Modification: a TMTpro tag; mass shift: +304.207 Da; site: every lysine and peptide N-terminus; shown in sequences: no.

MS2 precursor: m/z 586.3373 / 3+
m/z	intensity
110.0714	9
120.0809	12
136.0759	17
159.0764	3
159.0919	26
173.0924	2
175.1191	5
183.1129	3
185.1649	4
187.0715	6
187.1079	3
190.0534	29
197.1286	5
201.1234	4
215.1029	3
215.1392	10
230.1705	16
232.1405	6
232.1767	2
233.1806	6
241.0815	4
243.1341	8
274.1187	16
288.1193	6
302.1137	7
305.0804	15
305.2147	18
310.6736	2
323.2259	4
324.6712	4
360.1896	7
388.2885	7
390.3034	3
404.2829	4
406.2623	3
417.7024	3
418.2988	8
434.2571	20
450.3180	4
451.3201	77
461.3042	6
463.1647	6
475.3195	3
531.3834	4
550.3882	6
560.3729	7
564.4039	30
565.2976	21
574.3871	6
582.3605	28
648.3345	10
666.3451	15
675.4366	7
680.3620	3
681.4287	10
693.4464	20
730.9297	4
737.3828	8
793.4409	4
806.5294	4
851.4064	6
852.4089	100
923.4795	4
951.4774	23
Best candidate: EMTADVIELK
Chance of being right: 99%
PTMs: only the fixed ones; Mass error: -2.1 ppm; Share of listed intensity explained: 55%; From protein: Isoleucine--tRNA ligase, mitochondrial (IARS2, Q9NSE4)
Assignments: 451.3201 (y1+), 564.4039 (y2+), 693.4464 (y3+), 806.5294 (y4+), 434.2571 (b1+), 565.2976 (b2+), 666.3451 (b3+), 737.3828 (b4+), 852.4089 (b5+), 951.4774 (b6+), 675.4366 (y3-H2O+), 648.3345 (b3-H2O+), 406.2623 (a1+), 923.4795 (a6+), 159.0764 (internal AD-CO), 173.0924 (internal TA), 187.0715 (internal AD), 187.1079 (internal DV-CO), 215.1029 (internal DV), 215.1392 (internal IE-CO), 243.1341 (internal IE), 288.1193 (internal TAD), 305.2147 (whole tag)

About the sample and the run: The sample derives from Homo sapiens. Sample conditions: strain: LNCaP; material: nuclear lysate. Digest: trypsin. MS2 spectra: HCD, acquired on Orbitrap Exploris 480.